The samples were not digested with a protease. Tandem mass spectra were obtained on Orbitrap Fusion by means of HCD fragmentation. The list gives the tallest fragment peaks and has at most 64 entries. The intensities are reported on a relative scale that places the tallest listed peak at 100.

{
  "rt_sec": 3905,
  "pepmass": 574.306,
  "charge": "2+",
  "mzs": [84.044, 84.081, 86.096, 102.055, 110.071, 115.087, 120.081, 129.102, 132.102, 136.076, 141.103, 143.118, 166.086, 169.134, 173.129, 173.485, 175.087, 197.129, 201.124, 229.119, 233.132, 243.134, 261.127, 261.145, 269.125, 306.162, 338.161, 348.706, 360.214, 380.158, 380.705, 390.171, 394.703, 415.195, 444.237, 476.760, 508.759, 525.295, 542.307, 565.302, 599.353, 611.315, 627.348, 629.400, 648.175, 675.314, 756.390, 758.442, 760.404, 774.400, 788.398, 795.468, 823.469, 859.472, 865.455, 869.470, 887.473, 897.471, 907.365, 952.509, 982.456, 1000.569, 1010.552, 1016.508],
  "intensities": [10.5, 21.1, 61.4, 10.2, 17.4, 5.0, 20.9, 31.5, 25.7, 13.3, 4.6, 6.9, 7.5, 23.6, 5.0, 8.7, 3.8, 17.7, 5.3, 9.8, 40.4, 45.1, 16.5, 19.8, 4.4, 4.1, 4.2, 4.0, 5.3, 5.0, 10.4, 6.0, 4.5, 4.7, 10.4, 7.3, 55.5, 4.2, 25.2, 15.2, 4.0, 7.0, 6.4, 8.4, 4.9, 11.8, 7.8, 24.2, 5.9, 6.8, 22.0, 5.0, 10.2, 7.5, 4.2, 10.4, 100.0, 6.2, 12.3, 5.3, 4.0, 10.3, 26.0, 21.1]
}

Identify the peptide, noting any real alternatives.
M(ox)LEERIVEL (99%)

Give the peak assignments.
[(132.10, "y1 +L"), (261.15, "y2 +E"), (360.21, "y3 +V"), (629.40, "y5 +RI"), (758.44, "y6 +E"), (1000.57, "y8 +LE"), (261.13, "b2 +M(ox)L"), (390.17, "b3 +E"), (675.31, "b5 +ER"), (338.16, "b5^2"), (788.40, "b6 +I"), (394.70, "b6^2"), (887.47, "b7 +V"), (444.24, "b7^2"), (1016.51, "b8 +E"), (508.76, "b8^2"), (243.13, "y2-H2O"), (197.13, "b2-CH4SO"), (611.32, "b5-CH4SO"), (823.47, "b7-CH4SO"), (952.51, "b8-CH4SO"), (233.13, "a2"), (760.40, "a6"), (859.47, "a7"), (542.31, "precursor-CH4SO^2"), (565.30, "precursor-H2O^2"), (201.12, "int VE-CO"), (229.12, "int VE"), (415.20, "int EER"), (84.04, "imm. E-H2O"), (86.10, "imm. L/I"), (102.06, "imm. E")]

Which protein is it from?
Signal transducer and activator of transcription 3 (STAT3, P40763), residues 304 to 312.